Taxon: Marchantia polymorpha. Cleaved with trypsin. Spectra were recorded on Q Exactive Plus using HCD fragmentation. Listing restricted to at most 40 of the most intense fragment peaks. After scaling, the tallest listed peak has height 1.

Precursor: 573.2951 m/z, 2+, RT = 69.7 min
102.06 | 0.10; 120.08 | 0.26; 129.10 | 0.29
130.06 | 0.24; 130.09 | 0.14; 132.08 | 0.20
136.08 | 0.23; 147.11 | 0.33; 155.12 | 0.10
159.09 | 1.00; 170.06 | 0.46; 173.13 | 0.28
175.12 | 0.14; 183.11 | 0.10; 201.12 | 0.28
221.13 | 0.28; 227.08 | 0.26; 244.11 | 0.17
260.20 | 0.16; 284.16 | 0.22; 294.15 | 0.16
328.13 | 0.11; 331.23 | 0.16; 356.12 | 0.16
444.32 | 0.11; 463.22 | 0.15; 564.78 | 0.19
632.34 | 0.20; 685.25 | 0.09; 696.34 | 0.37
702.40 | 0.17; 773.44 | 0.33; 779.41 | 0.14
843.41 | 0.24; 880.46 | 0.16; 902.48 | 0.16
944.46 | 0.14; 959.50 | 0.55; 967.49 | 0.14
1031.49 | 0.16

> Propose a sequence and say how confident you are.
WGEAEELALK, probability 0.99

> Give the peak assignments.
159.09 = immonium W; 959.50 = y9; 773.44 = y7; 147.11 = y1; 129.10 = y1-H2O; 564.78 = precursor-NH3^2+; 244.11 = b2; 702.40 = y6; 331.23 = y3; 902.48 = y8; 260.20 = y2; 130.09 = y1-NH3; 102.06 = immonium E

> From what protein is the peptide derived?
Chalcone-flavonone isomerase family protein (Mp_6g05290, A0AAF6BNR7), residues 175 to 184; number of other genes with the same peptide: 1.